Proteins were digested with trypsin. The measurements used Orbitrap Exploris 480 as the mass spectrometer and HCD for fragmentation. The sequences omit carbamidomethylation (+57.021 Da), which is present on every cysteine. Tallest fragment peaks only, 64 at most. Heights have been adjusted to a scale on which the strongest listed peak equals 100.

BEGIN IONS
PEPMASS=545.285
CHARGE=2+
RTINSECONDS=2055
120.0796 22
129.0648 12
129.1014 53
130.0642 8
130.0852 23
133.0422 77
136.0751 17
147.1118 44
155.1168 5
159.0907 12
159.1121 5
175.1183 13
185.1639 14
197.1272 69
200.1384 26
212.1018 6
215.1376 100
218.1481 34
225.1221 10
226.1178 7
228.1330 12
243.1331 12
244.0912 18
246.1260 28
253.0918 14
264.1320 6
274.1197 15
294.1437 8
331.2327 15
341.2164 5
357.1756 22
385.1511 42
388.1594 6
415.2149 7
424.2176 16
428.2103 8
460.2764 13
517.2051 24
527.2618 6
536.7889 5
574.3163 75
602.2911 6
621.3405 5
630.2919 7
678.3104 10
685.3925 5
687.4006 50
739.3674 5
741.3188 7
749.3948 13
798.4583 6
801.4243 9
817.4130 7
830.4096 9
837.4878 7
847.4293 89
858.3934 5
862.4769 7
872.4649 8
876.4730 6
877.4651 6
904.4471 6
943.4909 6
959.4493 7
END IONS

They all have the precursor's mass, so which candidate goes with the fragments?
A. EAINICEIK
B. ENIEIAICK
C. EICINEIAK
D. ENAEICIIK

C, i.e. EICINEIAK. b and y ions matched: 2 for A, 3 for B, 10 for C and 2 for D.

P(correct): 0.99
Fragment assignments: y1-H2O = 129.10 | y1-NH3 = 130.09 | Imm-C(cam) = 133.04 | y1 = 147.11 | y2-H2O = 200.14 | a2 = 215.14 | y2 = 218.15 | b2-H2O = 225.12 | int. IN = 228.13 | b2 = 243.13 | int. NE = 244.09 | int. IC-CO = 246.13 | int. IC = 274.12 | y3 = 331.23 | int. INE = 357.18 | b3-H2O = 385.15 | y7-H2O^2 = 415.21 | y7^2 = 424.22 | int. NEIA = 428.21 | y4 = 460.28 | int. CINE = 517.21 | y5 = 574.32 | a5 = 602.29 | b5 = 630.29 | y6 = 687.40 | b6-H2O = 741.32 | y7-NH3 = 830.41 | y7 = 847.43 | y8-NH3 = 943.49